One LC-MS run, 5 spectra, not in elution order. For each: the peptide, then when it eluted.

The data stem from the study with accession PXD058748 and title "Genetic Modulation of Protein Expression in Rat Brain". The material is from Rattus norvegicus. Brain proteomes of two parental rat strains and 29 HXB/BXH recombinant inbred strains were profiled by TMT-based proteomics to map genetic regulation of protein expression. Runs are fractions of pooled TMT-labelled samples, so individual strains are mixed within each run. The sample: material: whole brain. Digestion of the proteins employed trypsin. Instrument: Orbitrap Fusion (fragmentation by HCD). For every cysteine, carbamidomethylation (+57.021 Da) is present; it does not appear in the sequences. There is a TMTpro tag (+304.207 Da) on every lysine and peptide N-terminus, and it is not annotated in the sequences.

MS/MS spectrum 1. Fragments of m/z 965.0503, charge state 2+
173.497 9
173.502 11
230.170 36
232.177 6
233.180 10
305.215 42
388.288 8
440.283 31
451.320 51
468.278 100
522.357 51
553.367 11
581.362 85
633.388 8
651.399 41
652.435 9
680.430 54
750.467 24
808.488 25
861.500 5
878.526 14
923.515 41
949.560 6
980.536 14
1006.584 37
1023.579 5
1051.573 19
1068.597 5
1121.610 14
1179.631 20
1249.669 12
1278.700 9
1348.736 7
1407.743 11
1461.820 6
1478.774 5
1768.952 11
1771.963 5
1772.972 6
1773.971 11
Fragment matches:
| m/z | ion |
|---|---|
| 468.278 | b1 |
| 581.362 | b2 |
| 680.430 | b3 |
| 451.320 | y1 |
| 522.357 | y2 |
| 305.215 | intact tag |
| 651.399 | y3 |
| 923.515 | b5 |
| 1006.584 | y7 |
| 440.283 | a1 |
| 808.488 | b4 |
| 750.467 | y4 |
| 1179.631 | b8 |
| 1051.573 | b7 |
| 980.536 | b6 |
| 878.526 | y5 |
| 1121.610 | y8 |
| 1249.669 | y9 |
| 553.367 | a2 |
| 1407.743 | b10 |
| 652.435 | a3 |
| 1278.700 | b9 |
| 633.388 | y3-H2O |
| 1348.736 | y10 |
| 1461.820 | y11 |
| 949.560 | y6 |
| 1478.774 | b11 |
| 1023.579 | a7 |
| 861.500 | y5-NH3 |
Possible identities:
#1 YLVQDGAQVEAK 0.99
RT: 52.2 min

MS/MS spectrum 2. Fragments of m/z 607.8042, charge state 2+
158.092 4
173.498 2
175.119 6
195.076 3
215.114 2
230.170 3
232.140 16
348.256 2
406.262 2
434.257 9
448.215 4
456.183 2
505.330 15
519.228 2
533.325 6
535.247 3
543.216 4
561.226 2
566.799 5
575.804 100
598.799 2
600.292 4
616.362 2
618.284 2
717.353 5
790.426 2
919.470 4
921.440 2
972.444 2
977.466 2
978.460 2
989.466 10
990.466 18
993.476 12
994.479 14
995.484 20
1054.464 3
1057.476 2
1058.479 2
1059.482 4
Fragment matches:
| m/z | ion |
|---|---|
| 575.804 | p-CH4SO++ |
| 232.140 | y2 |
| 505.330 | a2 |
| 434.257 | b1 |
| 175.119 | y1 |
| 533.325 | b2 |
| 717.353 | y7-CH4SO |
| 158.092 | y1-NH3 |
| 448.215 | y4 |
| 919.470 | b6-CH4SO |
| 535.247 | y5 |
| 215.114 | y2-NH3 |
| 616.362 | b3-CH4SO |
| 406.262 | a1 |
| 598.799 | p-H2O++ |
| 618.284 | y6-CH4SO |
| 790.426 | b5-CH4SO |
Possible identities:
#1 EVM[Oxidation]SSEGR 0.99
RT: 16.8 min

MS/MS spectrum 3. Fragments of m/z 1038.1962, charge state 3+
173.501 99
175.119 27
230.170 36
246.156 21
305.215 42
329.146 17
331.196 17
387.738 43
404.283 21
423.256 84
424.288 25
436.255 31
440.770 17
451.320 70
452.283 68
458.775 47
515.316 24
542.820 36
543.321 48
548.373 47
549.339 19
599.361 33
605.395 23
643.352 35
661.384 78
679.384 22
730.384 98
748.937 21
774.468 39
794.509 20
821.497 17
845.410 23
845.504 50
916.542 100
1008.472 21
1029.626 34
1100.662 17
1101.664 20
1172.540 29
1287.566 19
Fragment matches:
| m/z | ion |
|---|---|
| 916.542 | b6 |
| 730.384 | y7 |
| 661.384 | b3 |
| 845.504 | b5 |
| 305.215 | intact tag |
| 774.468 | b4 |
| 643.352 | y6 |
| 1029.626 | b7 |
| 175.119 | y1 |
| 515.316 | b2-H2O |
| 845.410 | y8 |
| 1008.472 | y9 |
| 404.283 | b1 |
| 246.156 | y2 |
| 1101.664 | b8 13C |
| 1100.662 | b8 |
| 329.146 | internal AQE |
Possible identities:
#1 VEQIAAIAQELNELDYYDSPSVNAR 0.99
RT: 99.3 min

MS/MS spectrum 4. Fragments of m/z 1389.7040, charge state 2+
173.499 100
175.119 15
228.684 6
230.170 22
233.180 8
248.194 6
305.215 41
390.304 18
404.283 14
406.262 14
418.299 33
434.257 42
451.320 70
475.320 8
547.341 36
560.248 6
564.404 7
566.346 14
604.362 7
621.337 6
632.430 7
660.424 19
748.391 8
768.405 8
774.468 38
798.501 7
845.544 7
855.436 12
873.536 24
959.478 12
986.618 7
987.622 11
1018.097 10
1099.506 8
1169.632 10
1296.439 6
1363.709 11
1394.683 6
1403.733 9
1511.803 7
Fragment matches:
| m/z | ion |
|---|---|
| 451.320 | y1 |
| 434.257 | b1 |
| 305.215 | intact tag |
| 774.468 | b4 |
| 547.341 | b2 |
| 873.536 | b5 |
| 660.424 | b3 |
| 566.346 | y2 |
| 406.262 | a1 |
| 855.436 | y5 |
| 768.405 | y4 |
| 1099.506 | y7 |
| 845.544 | a5 |
| 632.430 | a3 |
| 986.618 | b6 |
Possible identities:
#1 ELLNVIQDYTWEDSSDDK 0.99
RT: 95.7 min

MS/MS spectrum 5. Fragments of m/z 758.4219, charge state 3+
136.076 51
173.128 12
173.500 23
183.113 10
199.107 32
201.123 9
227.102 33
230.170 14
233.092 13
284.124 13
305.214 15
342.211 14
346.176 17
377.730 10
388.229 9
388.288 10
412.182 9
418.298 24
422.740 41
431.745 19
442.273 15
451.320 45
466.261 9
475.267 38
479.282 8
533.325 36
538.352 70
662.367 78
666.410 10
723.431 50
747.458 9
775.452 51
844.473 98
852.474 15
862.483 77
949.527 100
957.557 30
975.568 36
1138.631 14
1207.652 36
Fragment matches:
| m/z | ion |
|---|---|
| 949.527 | y6 |
| 844.473 | b5-H2O |
| 662.367 | b3 |
| 862.483 | b5 |
| 538.352 | y2 |
| 136.076 | immonium Y |
| 775.452 | b4 |
| 723.431 | y4 |
| 451.320 | y1 |
| 475.267 | y6++ |
| 533.325 | b2 |
| 1207.652 | b8-H2O |
| 975.568 | b6 |
| 227.102 | internal PE |
| 199.107 | internal PE-CO |
| 957.557 | b6-H2O |
| 418.298 | b1 |
| 852.474 | y5 |
| 305.214 | intact tag |
| 1138.631 | b7 |
| 284.124 | internal PEG |
| 173.128 | internal LS-CO |
| 666.410 | y3 |
| 183.113 | internal LS-H2O |
| 201.123 | internal LS |
| 412.182 | internal PEGQ |
| 466.261 | y6-H2O++ |
| 747.458 | a4 |
Possible identities:
#1 IDELSLYSVPEGQSK 0.99
RT: 82.9 min